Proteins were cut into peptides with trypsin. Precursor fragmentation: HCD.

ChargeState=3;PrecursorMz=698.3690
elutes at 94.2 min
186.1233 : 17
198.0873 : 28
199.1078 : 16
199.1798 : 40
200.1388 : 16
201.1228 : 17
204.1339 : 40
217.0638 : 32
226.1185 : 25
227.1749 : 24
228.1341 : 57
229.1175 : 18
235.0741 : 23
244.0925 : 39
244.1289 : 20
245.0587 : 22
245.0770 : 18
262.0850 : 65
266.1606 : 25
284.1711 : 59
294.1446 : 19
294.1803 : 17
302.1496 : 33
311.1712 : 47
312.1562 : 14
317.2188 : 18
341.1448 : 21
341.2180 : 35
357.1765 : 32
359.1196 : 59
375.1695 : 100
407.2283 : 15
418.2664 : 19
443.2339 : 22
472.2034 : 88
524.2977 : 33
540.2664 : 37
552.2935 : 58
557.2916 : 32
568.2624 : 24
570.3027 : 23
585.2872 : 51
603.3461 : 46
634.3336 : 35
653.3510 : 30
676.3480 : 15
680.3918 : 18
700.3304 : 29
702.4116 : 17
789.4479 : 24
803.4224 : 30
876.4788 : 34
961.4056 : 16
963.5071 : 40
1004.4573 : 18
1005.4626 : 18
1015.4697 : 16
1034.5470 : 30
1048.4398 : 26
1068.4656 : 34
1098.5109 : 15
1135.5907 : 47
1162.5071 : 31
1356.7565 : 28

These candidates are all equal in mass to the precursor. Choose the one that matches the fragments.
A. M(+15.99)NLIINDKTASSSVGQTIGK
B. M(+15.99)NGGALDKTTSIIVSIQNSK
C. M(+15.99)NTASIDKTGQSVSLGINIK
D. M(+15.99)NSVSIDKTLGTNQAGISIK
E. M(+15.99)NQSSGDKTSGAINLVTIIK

A, which is M(+15.99)NLIINDKTASSSVGQTIGK.

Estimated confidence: secure
Peak assignments:
375.1695 b3+
262.0850 b2+
311.1712 b3-CH4SO+
1135.5907 y12+
603.3461 y6+
963.5071 y10+
204.1339 y2+
341.2180 int(NLI)
876.4788 y9+
803.4224 y16++
1034.5470 y11+
198.0873 b2-CH4SO+
226.1185 int(SVG-H2O)
789.4479 y8+
245.0587 b2-NH3+
244.1289 int(SVG)
418.2664 y4+
317.2188 y3+
702.4116 y7+
201.1228 y4-NH3++
186.1233 y2-H2O+